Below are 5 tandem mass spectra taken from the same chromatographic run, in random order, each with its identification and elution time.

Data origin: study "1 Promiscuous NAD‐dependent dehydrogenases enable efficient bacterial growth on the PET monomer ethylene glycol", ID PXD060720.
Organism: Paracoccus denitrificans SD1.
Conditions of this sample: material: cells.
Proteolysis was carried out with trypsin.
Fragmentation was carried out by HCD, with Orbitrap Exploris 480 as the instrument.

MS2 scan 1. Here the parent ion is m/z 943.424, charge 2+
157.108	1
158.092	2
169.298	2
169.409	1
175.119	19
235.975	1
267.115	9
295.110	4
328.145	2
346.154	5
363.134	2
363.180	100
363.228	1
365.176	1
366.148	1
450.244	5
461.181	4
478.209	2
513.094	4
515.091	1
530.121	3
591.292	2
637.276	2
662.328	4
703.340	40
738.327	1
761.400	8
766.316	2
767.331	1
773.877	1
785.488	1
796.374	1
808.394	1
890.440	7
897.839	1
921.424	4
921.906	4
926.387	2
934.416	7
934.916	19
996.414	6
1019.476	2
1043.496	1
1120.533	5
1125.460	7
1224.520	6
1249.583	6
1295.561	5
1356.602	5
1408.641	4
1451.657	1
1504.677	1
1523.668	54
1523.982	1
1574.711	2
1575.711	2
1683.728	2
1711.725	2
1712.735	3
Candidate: MYADRETEEVALDGMR (prob. 0.99)
Labelled peaks: 157.108 y1-H2O | 158.092 y1-NH3 | 175.119 y1 | 267.115 a2 | 295.110 b2 | 346.154 y3-NH3 | 363.180 y3 | 366.148 b3 | 461.181 y4-NH3 | 478.209 y4 | 591.292 y5 | 637.276 b5 | 662.328 y6 | 703.340 y12^2 | 738.327 a6 | 761.400 y7 | 766.316 b6 | 796.374 y14^2 | 890.440 y8 | 934.416 precursor-H2O^2 | 934.916 precursor-NH3^2 | 996.414 b8 | 1019.476 y9 | 1120.533 y10 | 1125.460 b9 | 1224.520 b10 | 1249.583 y11 | 1295.561 b11 | 1408.641 b12 | 1523.668 b13 | 1574.711 y14-NH3 | 1575.711 y14-NH3 isotope | 1683.728 a15 | 1711.725 b15 | 1712.735 b15 isotope
RT: 46.5 min

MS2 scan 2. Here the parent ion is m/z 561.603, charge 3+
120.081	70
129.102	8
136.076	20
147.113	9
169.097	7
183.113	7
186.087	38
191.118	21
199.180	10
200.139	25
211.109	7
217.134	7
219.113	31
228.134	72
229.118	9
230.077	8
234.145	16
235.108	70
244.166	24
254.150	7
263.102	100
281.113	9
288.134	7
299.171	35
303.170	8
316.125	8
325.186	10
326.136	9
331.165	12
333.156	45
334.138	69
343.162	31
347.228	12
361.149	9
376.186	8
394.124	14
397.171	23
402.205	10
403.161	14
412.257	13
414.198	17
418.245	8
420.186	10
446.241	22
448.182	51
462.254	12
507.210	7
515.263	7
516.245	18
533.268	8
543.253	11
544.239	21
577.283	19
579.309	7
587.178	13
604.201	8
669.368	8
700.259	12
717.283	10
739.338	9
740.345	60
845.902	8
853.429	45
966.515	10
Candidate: DNGMDALIIYDDLSK (prob. 0.99)
Labelled peaks: 129.102 y1-H2O | 136.076 imm Y | 147.113 y1 | 230.077 b2 | 234.145 y2 | 347.228 y3 | 462.254 y4 | 577.283 y5 | 587.178 b6-NH3 | 604.201 b6 | 700.259 b7-NH3 | 717.283 b7 | 740.345 y6 | 853.429 y7 | 966.515 y8
RT: 91.1 min

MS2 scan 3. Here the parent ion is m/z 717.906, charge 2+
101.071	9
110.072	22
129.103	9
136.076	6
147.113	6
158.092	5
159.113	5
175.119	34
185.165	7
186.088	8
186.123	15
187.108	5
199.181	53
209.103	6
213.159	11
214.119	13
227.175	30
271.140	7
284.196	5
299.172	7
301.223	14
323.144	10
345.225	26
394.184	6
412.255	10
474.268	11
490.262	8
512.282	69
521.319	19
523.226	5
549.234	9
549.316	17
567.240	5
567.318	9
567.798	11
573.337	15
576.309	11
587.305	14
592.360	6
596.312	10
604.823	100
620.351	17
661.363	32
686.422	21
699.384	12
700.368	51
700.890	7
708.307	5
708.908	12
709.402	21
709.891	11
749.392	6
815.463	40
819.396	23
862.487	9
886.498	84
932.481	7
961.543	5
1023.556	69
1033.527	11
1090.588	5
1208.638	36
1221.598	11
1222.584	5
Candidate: LIGQHAEIVEGLR (prob. 0.99)
Labelled peaks: 101.071 imm Q | 110.072 imm H | 158.092 y1-NH3 | 175.119 y1 | 185.165 internal IV-CO | 186.088 internal GQ | 199.181 a2 | 209.103 internal HA | 213.159 internal IV | 227.175 b2 | 284.196 b3 | 299.172 internal IGQ | 323.144 internal GQH | 345.225 y3 | 394.184 internal GQHA | 412.255 b4 | 474.268 y4 | 512.282 y9^2 | 521.319 a5 | 549.316 b5 | 567.798 y10-NH3^2 | 573.337 y5 | 576.309 y10^2 | 592.360 a6 | 596.312 y11-NH3^2 | 604.823 y11^2 | 620.351 b6 | 661.363 y12^2 | 686.422 y6 | 708.908 precursor-H2O^2 | 749.392 b7 | 815.463 y7 | 862.487 b8 | 886.498 y8 | 961.543 b9 | 1023.556 y9 | 1090.588 b10 | 1208.638 y11
RT: 46.1 min

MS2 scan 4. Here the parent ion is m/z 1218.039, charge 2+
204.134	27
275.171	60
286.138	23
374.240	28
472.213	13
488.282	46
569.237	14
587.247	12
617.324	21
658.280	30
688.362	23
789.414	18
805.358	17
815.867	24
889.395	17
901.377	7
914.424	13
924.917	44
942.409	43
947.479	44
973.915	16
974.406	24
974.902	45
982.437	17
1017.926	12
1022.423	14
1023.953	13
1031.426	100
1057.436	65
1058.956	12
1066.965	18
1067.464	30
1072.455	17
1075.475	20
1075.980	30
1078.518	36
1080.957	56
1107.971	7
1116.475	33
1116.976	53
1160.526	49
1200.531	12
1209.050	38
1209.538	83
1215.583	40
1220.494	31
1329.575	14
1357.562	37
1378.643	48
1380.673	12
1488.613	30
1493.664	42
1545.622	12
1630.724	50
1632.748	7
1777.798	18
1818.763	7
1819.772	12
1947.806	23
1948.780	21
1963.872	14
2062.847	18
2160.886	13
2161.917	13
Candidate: DGLWDAFHDYHMGTTAENVAGK (prob. 0.99)
Labelled peaks: 204.134 y2 | 275.171 y3 | 286.138 b3 | 374.240 y4 | 472.213 b4 | 488.282 y5 | 569.237 b5-H2O | 587.247 b5 | 617.324 y6 | 658.280 b6 | 688.362 y7 | 789.414 y8 | 805.358 b7 | 815.867 y15^2 | 889.395 y16^2 | 924.917 y17^2 | 942.409 b8 | 947.479 y10 | 973.915 y18-NH3^2 | 974.406 b17^2 | 974.902 b17^2 isotope | 982.437 y18^2 | 1022.423 b18-H2O^2 | 1031.426 b18^2 | 1057.436 b9 | 1066.965 y19-NH3^2 | 1067.464 y19-NH3^2 isotope | 1072.455 b19-NH3^2 | 1075.475 y19^2 | 1075.980 y19^2 isotope | 1078.518 y11 | 1080.957 b19^2 | 1107.971 b20-NH3^2 | 1116.475 b20^2 | 1116.976 b20^2 isotope | 1160.526 y21^2 | 1209.050 precursor-H2O^2 | 1209.538 precursor-NH3^2 | 1215.583 y12 | 1220.494 b10 | 1357.562 b11 | 1378.643 y13 | 1488.613 b12 | 1493.664 y14 | 1545.622 b13 | 1630.724 y15 | 1777.798 y16 | 1818.763 b16 | 1819.772 b16 isotope | 1947.806 b17 | 1963.872 y18 | 2160.886 b19
RT: 74.9 min

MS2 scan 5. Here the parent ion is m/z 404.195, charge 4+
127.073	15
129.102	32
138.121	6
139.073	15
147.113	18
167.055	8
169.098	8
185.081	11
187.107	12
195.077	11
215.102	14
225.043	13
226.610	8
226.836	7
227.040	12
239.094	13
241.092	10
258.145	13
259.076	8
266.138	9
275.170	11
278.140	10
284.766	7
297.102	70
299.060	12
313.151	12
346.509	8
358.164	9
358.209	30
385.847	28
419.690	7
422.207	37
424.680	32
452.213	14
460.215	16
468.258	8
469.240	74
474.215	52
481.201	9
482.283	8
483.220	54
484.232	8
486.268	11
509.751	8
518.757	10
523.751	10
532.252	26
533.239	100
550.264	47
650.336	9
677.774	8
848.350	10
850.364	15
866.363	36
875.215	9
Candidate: VDEHKDGPSVQM(ox)QK (prob. 0.99)
Labelled peaks: 129.102 y1-H2O | 147.113 y1 | 187.107 a2 | 215.102 b2 | 258.145 y2-NH3 | 275.170 y2 | 358.209 y3-CH4SO | 422.207 y3 | 474.215 b9-H2O^2 | 481.201 b4 | 483.220 b9^2 | 486.268 y4-CH4SO | 523.751 b10-H2O^2 | 532.252 y4-H2O | 533.239 y4-NH3 | 550.264 y4
RT: 10.3 min